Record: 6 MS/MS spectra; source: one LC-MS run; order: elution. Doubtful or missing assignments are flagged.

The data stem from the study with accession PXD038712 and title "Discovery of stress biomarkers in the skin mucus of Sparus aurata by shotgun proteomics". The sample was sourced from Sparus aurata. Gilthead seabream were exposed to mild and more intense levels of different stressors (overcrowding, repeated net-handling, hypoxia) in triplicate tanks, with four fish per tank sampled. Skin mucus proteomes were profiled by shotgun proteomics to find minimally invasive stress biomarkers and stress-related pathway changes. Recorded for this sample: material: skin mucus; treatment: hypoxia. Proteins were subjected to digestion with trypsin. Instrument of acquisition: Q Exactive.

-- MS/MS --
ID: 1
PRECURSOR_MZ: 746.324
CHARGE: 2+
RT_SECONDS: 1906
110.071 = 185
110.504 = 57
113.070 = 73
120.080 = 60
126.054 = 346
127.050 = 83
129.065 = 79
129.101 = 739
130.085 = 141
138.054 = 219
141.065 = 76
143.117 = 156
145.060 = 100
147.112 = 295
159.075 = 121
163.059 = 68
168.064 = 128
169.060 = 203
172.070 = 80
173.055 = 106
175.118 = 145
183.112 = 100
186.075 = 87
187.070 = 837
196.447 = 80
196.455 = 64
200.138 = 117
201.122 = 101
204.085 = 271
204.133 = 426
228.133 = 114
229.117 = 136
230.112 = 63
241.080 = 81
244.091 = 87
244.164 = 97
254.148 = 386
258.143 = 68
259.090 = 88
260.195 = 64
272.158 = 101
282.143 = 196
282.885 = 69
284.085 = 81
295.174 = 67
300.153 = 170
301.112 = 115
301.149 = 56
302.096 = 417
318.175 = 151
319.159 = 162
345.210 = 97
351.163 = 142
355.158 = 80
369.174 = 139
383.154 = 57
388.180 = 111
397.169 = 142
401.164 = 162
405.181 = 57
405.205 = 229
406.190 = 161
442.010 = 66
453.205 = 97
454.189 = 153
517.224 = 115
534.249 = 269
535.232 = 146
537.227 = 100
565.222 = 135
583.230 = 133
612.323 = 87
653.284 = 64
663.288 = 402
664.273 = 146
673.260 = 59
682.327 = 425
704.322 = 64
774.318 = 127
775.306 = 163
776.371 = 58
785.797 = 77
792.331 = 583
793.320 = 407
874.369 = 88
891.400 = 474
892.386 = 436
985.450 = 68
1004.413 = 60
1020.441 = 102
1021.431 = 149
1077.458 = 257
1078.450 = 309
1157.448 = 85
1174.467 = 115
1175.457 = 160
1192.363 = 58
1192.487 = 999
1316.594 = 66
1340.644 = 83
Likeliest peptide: EGIN(deam)GEVEEESNGK (prob. 80%) or EGINGEVEEESN(deam)GK (prob. 15%)
The site of the modification is ambiguous.
Labelled peaks, taking the likeliest candidate: 129.101 [y(1)-H2O+], 130.085 [y(1)-NH3+], 145.060 [internal N(deam)G-CO], 147.112 [y(1)+], 159.075 [a(2)+], 169.060 [b(2)-H2O+], 172.070 [internal NG], 173.055 [internal N(deam)G], 187.070 [b(2)+], 201.122 [internal IN(deam)-CO], 204.133 [y(2)+], 229.117 [internal IN(deam)], 241.080 [internal EE-H2O], 259.090 [internal EE], 272.158 [a(3)+], 282.143 [b(3)-H2O+], 284.085 [internal N(deam)GE-H2O], 300.153 [b(3)+], 301.149 [y(3)-NH3+], 302.096 [internal N(deam)GE], 318.175 [y(3)+], 388.180 [y(4)-NH3+], 397.169 [b(4)-H2O+], 401.164 [internal N(deam)GEV], 405.205 [y(4)+], 454.189 [b(5)-H2O+], 517.224 [y(5)-NH3+], 534.249 [y(5)+], 583.230 [b(6)-H2O+], 653.284 [y(12)++], 663.288 [y(6)+], 774.318 [y(7)-H2O+], 775.306 [y(7)-NH3+], 792.331 [y(7)+], 874.369 [y(8)-NH3+], 891.400 [y(8)+], 1020.441 [y(9)+], 1077.458 [y(10)+], 1157.448 [b(11)-NH3+], 1174.467 [b(11)+], 1175.457 [y(11)-NH3+], 1192.487 [y(11)+]

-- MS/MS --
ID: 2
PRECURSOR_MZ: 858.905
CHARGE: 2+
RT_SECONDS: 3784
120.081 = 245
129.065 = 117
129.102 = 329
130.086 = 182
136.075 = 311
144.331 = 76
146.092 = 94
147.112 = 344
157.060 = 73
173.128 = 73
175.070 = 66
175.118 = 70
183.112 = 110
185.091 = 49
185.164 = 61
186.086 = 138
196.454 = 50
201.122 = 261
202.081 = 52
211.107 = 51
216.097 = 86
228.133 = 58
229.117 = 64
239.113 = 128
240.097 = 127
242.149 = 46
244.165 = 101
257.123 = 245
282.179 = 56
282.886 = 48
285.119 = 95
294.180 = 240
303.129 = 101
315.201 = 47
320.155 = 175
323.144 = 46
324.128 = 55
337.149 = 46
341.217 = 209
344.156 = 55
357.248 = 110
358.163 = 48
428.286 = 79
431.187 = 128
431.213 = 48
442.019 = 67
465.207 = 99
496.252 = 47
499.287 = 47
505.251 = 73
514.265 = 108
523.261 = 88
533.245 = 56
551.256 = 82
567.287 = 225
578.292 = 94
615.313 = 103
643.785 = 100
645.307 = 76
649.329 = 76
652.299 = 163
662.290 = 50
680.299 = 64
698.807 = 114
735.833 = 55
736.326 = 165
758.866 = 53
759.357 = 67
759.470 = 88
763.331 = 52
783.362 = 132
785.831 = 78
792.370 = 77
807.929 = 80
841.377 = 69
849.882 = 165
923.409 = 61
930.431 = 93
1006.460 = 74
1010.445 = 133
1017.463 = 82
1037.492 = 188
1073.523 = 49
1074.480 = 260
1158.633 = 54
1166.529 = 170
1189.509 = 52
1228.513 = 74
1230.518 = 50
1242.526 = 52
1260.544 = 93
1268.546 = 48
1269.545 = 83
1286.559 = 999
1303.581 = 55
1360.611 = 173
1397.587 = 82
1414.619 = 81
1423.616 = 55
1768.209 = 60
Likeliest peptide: EVQGHESSTFTGYFK (prob. 90%)
Labelled peaks: 120.081 [immonium F], 129.102 [y(1)-H2O+], 130.086 [y(1)-NH3+], 136.075 [immonium Y], 147.112 [y(1)+], 157.060 [internal SS-H2O], 175.070 [internal SS], 186.086 [internal QG], 201.122 [a(2)+], 211.107 [b(2)-H2O+], 228.133 [internal VQ], 229.117 [b(2)+], 294.180 [y(2)+], 323.144 [internal QGH], 324.128 [internal GHE], 496.252 [y(4)-H2O+], 514.265 [y(4)+], 523.261 [a(5)+], 533.245 [b(5)-H2O+], 551.256 [b(5)+], 615.313 [y(5)+], 643.785 [y(11)-NH3++], 652.299 [y(11)++], 662.290 [b(6)-H2O+], 680.299 [b(6)+], 735.833 [y(13)-H2O++], 736.326 [y(13)-NH3++], 849.882 [parent-H2O++], 1037.492 [y(9)+], 1166.529 [y(10)+], 1242.526 [b(12)-H2O+], 1260.544 [b(12)+], 1286.559 [y(11)-NH3+], 1303.581 [y(11)+], 1360.611 [y(12)+], 1423.616 [b(13)+]

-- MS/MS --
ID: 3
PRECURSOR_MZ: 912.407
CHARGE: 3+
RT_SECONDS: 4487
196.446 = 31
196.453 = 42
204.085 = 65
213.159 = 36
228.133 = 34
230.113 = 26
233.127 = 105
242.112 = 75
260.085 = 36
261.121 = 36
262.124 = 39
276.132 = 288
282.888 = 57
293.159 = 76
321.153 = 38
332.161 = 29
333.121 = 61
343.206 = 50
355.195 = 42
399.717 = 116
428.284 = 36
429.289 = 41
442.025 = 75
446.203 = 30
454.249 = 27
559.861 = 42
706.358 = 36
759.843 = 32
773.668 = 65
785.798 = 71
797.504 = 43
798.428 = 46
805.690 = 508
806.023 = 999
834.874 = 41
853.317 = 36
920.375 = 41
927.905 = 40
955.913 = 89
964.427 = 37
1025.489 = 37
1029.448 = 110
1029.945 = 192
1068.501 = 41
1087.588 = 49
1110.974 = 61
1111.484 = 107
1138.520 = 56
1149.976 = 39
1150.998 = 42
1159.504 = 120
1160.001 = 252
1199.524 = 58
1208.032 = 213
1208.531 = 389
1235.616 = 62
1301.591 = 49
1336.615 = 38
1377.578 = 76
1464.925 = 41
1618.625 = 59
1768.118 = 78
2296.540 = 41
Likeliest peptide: R(cit)YPPYFGGEGDENQGGPDQGNRPAR (prob. 90%)
Labelled peaks: 293.159 [a(2)+], 321.153 [b(2)+], 343.206 [y(3)+], 399.717 [y(7)++], 798.428 [y(7)+], 805.690 [y(23)+++], 806.023 [y(23)+++ 13C], 955.913 [y(19)++], 1029.448 [y(20)++], 1029.945 [y(20)++ 13C], 1110.974 [y(21)++], 1111.484 [y(21)++ 13C], 1150.998 [y(22)-NH3++], 1159.504 [y(22)++], 1160.001 [y(22)++ 13C], 1199.524 [y(23)-NH3++], 1208.032 [y(23)++], 1208.531 [y(23)++ 13C]

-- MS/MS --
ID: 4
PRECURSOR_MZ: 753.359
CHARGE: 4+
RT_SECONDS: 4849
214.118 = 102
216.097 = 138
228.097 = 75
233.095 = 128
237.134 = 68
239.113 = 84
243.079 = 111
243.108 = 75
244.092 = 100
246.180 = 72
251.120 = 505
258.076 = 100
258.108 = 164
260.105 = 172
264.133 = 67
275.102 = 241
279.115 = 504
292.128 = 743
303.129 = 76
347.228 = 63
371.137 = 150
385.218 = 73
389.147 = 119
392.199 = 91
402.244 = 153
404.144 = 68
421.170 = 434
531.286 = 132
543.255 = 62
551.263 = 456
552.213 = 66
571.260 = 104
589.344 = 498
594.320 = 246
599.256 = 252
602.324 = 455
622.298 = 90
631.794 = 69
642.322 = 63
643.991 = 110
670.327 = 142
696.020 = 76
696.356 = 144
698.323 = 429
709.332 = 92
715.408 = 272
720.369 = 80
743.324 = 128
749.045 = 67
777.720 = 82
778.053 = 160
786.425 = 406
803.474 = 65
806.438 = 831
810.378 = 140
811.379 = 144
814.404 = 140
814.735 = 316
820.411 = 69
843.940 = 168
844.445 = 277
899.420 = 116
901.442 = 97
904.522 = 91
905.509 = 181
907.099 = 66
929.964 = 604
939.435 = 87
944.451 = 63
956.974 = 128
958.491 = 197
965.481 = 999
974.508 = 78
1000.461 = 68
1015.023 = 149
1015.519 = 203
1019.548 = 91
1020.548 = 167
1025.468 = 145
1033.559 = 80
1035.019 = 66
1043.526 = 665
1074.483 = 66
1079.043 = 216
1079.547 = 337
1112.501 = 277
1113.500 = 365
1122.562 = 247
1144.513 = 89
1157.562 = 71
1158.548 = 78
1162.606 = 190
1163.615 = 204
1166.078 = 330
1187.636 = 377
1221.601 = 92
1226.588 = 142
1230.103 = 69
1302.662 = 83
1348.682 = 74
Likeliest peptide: YQEMQSSAGVAGDDLRN(deam)TKNEIAELNR (prob. 98%)
Labelled peaks: 216.097 [internal QS], 244.092 [internal NE], 258.108 [internal QE], 260.105 [internal MQ], 264.133 [a(2)+], 275.102 [b(2)-NH3+], 292.128 [b(2)+], 303.129 [internal QSS], 371.137 [internal QEM-H2O], 385.218 [y(3)-NH3+], 389.147 [internal QEM], 402.244 [y(3)+], 404.144 [b(3)-NH3+], 421.170 [b(3)+], 531.286 [y(4)+], 552.213 [b(4)+], 594.320 [y(10)++], 602.324 [y(5)+], 643.991 [y(17)+++], 696.020 [y(19)+++], 696.356 [y(19)+++ 13C], 715.408 [y(6)+], 777.720 [y(22)+++], 778.053 [y(22)+++ 13C], 786.425 [y(13)++], 820.411 [y(23)+++], 843.940 [y(14)++], 844.445 [y(7)+], 907.099 [y(25)+++], 929.964 [y(16)++], 956.974 [y(17)-NH3++], 958.491 [y(8)+], 965.481 [y(17)++], 1015.023 [y(18)++], 1015.519 [y(18)++ 13C], 1035.019 [y(19)-NH3++], 1043.526 [y(19)++], 1079.043 [y(20)++], 1079.547 [y(20)++ 13C], 1122.562 [y(21)++], 1157.562 [y(22)-NH3++], 1166.078 [y(22)++], 1187.636 [y(10)+], 1221.601 [y(23)-NH3++], 1230.103 [y(23)++], 1302.662 [y(11)+]

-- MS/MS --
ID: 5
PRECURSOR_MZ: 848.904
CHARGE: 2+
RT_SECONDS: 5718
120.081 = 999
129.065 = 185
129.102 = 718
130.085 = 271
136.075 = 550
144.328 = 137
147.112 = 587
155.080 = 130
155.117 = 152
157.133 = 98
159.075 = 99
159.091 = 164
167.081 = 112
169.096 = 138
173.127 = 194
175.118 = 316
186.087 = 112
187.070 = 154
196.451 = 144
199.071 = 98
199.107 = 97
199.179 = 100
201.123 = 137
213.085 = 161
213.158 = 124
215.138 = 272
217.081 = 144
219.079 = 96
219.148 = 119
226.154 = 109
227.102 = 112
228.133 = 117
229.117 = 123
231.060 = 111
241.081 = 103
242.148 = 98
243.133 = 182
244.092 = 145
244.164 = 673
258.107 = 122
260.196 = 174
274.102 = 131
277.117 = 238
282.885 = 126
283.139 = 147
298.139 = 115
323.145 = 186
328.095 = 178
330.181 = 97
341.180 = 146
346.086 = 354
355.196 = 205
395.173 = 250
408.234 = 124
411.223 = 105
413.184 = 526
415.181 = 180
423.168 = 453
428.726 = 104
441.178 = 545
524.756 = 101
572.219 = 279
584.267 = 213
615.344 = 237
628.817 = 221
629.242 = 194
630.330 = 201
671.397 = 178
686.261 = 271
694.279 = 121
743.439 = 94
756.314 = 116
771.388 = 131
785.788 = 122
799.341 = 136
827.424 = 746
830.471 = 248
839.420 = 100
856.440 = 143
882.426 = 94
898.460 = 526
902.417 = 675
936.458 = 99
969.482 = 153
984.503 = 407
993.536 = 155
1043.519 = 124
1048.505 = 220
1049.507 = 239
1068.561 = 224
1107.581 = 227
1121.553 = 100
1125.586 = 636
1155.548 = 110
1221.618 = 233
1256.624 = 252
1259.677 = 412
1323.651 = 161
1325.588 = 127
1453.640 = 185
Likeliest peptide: C(pyrocam)PSIMGGLAPDKDQPK (prob. 70%)
Labelled peaks: 129.102 [y(1)-H2O+], 130.085 [y(1)-NH3+], 147.112 [y(1)+], 226.154 [y(2)-H2O+], 228.133 [internal GGL], 242.148 [internal GLA], 244.164 [y(2)+], 328.095 [b(3)+], 341.180 [internal PDK], 355.196 [y(3)-NH3+], 413.184 [a(4)+], 423.168 [b(4)-H2O+], 441.178 [b(4)+], 572.219 [b(5)+], 584.267 [internal PDKDQ], 615.344 [y(5)+], 628.817 [y(12)++], 629.242 [b(6)+], 686.261 [b(7)+], 799.341 [b(8)+], 827.424 [y(7)+], 898.460 [y(8)+], 993.536 [y(9)-H2O+], 1068.561 [y(10)+], 1107.581 [y(11)-H2O+], 1125.586 [y(11)+], 1256.624 [y(12)+], 1325.588 [b(13)+], 1453.640 [b(14)+]

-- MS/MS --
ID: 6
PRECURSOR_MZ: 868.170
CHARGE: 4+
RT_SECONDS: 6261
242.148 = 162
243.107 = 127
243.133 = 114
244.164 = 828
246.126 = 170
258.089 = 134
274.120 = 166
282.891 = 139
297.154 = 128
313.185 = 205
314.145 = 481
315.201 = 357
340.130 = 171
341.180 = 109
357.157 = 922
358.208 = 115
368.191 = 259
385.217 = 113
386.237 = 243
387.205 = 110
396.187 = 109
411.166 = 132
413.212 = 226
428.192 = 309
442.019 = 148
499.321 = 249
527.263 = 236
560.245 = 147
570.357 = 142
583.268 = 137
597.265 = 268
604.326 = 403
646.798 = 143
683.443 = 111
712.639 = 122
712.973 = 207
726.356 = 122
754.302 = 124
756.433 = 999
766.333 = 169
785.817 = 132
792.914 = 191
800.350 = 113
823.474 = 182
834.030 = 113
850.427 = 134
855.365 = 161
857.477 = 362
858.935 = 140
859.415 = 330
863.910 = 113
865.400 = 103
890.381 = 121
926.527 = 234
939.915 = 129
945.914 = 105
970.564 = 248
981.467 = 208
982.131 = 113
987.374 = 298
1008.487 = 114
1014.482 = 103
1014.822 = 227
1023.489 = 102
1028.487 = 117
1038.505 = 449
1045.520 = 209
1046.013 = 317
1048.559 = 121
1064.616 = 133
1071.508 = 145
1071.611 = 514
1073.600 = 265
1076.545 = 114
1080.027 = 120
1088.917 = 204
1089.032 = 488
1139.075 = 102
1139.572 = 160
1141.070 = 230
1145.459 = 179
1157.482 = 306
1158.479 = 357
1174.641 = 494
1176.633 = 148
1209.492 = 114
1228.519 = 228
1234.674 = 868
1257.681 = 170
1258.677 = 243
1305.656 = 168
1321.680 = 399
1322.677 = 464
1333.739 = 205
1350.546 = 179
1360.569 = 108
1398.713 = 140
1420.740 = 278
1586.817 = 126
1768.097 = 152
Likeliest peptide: C(cam)PVAVVEADDHVSPSSTSC(cam)HVYTLTPVLGTNR isolated at M+1 (prob. 90%)
Labelled peaks: 258.089 [b(2)+], 357.157 [b(3)+], 428.192 [b(4)+], 527.263 [b(5)+], 597.265 [b(11)++], 646.798 [b(12)++], 712.639 [b(20)+++], 712.973 [b(20)+++ 13C], 726.356 [y(20)+++], 756.433 [y(7)+], 850.427 [y(15)-H2O++], 857.477 [y(8)+], 970.564 [y(9)+], 981.467 [y(27)+++], 1014.482 [y(28)+++], 1014.822 [y(28)+++ 13C], 1045.520 [y(19)++], 1046.013 [y(19)++ 13C], 1071.611 [y(10)+], 1080.027 [y(20)-H2O++], 1089.032 [y(20)++], 1234.674 [y(11)+], 1333.739 [y(12)+]